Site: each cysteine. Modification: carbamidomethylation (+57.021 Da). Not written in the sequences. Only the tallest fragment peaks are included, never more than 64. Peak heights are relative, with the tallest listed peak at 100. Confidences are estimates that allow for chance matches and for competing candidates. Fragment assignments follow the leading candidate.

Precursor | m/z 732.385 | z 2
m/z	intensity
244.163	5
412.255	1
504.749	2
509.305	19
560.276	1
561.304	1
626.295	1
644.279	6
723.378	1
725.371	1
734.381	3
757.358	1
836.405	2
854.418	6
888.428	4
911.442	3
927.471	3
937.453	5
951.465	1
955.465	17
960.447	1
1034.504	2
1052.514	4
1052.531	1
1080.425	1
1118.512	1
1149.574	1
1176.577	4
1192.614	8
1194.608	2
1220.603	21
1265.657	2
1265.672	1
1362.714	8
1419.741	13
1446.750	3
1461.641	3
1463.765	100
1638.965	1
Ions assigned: y_2 244.163, y_4 412.255, y_5 509.305, y_11 1265.672, y_12 1362.714, b_5 644.279, b_7 854.418, b_8 955.465, b_9 1052.514, b_10 1149.574, b_11 1220.603, b_7-H2O 836.405, b_8-H2O 937.453, b_9-H2O 1034.504, a_8 927.471, a_11 1192.614, prec-H2O++ 723.378, prec 1463.765
Suggested sequence: TPCERPITPPAPK
Estimated probability: 99%
Alternative assignments: nothing close
Modifications: only the fixed ones
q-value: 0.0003
Organism: Mus musculus
Residues the ladder does not order: C3-R5, P6-I7, P12-K13

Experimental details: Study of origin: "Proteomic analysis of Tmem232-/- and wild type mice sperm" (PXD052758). Source species: Mus musculus. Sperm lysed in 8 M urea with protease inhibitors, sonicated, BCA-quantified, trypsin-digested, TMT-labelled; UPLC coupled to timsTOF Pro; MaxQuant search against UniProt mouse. Experimental condition: material: sperm from caudal epididymis; time: 8 weeks old; multiplexed genotypes: Tmem232 knockout and wild type. The sample was digested using trypsin. Acquisition instrument: timsTOF Pro. Fragments with a clear isotope pattern were recalculated as singly charged ions.